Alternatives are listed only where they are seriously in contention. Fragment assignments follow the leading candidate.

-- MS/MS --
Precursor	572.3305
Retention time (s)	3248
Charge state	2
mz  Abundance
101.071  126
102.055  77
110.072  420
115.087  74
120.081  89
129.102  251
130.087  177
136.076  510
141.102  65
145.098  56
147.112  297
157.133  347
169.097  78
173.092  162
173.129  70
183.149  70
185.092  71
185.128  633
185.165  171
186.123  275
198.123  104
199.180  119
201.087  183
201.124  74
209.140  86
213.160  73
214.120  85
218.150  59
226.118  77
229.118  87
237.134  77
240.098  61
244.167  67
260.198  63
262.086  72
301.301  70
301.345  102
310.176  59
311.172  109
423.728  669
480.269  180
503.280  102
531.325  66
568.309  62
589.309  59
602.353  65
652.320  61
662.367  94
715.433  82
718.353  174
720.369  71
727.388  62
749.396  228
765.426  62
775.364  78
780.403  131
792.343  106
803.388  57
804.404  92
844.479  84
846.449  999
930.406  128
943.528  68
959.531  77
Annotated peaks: 147.112 -> y1 +K, 531.325 -> y4 +VER, 662.367 -> y5 +M, 749.396 -> y6 +S, 846.449 -> y7 +P, 423.728 -> y7(2+), 959.531 -> y8 +L, 480.269 -> y8(2+), 185.128 -> b2 +AL, 129.102 -> y1-H2O, 130.087 -> y1-NH3, 157.133 -> a2, 102.055 -> imm. E
Possible sequences:
* ALLPSMVERK	firm
PTMs: none | Theoretical neutral mass: 1142.6482 Da | Mass error: -1.5 ppm | Share of listed intensity explained: 43% | Backbone bonds with an ion: 6 of 9 | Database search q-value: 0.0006 | Protein: Dehydrogenase/reductase SDR family member 7B (Dhrs7b, Q99J47) | Position in protein: 174-183 | Residues the ladder does not order: A1-L2, V7-R9

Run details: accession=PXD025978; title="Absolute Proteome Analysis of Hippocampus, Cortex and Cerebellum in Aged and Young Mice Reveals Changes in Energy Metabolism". The sample material stems from Mus musculus. Sample details: strain: C57BL/10J; extract: SDS lysate, MED FASP LysC and trypsin digest. Protease: trypsin. The instrument was Q Exactive HF, and the fragmentation method was HCD.